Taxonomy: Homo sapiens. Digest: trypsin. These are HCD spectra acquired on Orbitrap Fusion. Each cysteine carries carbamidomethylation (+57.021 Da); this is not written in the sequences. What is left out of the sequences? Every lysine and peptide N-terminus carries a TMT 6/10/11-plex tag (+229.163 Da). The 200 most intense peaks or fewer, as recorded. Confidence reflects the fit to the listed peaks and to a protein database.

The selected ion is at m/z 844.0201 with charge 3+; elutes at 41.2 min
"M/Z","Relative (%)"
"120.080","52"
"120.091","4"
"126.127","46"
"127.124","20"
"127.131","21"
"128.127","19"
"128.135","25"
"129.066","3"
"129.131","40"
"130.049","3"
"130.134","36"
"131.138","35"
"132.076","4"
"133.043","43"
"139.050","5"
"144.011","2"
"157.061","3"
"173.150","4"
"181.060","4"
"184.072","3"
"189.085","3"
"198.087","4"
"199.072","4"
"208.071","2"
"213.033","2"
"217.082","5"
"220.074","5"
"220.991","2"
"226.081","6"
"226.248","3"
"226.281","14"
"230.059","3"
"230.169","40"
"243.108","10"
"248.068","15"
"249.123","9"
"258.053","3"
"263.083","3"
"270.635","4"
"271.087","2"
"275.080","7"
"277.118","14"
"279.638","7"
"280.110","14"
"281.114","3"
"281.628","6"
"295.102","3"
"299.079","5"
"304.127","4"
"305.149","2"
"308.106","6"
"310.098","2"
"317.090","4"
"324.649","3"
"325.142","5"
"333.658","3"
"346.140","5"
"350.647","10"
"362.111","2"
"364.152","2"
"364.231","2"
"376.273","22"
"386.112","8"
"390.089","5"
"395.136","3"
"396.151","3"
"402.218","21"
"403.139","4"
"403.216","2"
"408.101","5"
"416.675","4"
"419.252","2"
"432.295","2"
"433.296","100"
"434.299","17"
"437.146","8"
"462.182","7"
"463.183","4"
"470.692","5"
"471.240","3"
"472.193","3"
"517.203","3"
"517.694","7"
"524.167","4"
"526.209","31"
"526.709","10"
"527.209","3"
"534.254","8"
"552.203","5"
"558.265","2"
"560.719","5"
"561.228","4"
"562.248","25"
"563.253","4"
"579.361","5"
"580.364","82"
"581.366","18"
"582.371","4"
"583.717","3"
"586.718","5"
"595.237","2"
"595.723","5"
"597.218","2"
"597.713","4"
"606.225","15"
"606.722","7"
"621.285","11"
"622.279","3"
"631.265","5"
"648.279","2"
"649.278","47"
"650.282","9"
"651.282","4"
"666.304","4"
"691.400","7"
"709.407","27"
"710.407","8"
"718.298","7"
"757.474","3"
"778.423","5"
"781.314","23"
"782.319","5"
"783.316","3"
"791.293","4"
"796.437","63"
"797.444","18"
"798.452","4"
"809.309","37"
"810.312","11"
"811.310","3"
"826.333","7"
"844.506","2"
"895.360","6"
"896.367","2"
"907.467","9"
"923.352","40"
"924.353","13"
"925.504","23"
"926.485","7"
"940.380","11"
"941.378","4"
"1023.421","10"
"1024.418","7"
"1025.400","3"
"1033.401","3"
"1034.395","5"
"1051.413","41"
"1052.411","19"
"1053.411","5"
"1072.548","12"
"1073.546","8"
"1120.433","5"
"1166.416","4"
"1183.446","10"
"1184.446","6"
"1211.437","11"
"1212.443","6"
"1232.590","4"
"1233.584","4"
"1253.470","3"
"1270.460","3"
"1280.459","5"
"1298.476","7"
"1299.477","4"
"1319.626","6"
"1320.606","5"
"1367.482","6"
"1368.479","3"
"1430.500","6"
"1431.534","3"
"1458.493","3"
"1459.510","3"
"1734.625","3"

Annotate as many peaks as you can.
y1 (376.27), y2 (433.30), y3 (580.36), y4 (709.41), y5 (796.44), y7 (1072.55), y8 (1232.59), b2 (402.22), b3 (562.25), b4 (649.28), b5 (809.31), b6 (923.35), b7 (1051.41), b8 (1211.44), b9 (1298.48), b10 (1458.49), b12 (1734.63), y4-H2O (691.40), y5-H2O (778.42), y6-H2O (907.47), b4-H2O (631.27), b5-H2O (791.29), b7-H2O (1033.40), b7-NH3 (1034.40), b9-H2O (1280.46), a3 (534.25), a4 (621.29), a5 (781.31), a6 (895.36), a7 (1023.42), a8 (1183.45), a10 (1430.50), int. ES-CO (189.09), int. ES-H2O (199.07), int. ES (217.08), int. CS-CO (220.07), int. CS-H2O (230.06), int. NQ (243.11), int. CS (248.07), int. FE-CO (249.12), int. CN (275.08), int. FE (277.12), int. CF-CO (280.11), int. CF (308.11), int. FES-H2O (346.14), int. SCN (362.11), int. FES (364.15), int. CSC-H2O (390.09), int. SCF (395.14), int. CNQ (403.14), int. CSC (408.10), int. CFE (437.15), imm. F (120.08), imm. C(cam) (133.04), cleaved tag (230.17), reporter ion (126.13), reporter ion (127.12), reporter ion (127.13), reporter ion (128.13), reporter ion (128.14), reporter ion (129.13), reporter ion (130.13), reporter ion (131.14), int. CF-CO isotope (281.11), y2 isotope (434.30), b3 isotope (563.25), y3 isotope (581.37), y3 2nd isotope (582.37), b4 isotope (650.28), b4 2nd isotope (651.28), y4 isotope (710.41), a5 isotope (782.32), a5 2nd isotope (783.32), y5 isotope (797.44), y5 2nd isotope (798.45), b5 isotope (810.31), b5 2nd isotope (811.31), a6 isotope (896.37), b6 isotope (924.35), a7 isotope (1024.42), b7 isotope (1052.41), b7 2nd isotope (1053.41), y7 isotope (1073.55), a8 isotope (1184.45), b8 isotope (1212.44), y8 isotope (1233.58), b9 isotope (1299.48)

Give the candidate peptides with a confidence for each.
GDCSCNQCSCFESEFGK
Confidence in the match: 99%

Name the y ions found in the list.
y1, y2, y3, y4, y5, y7 and y8.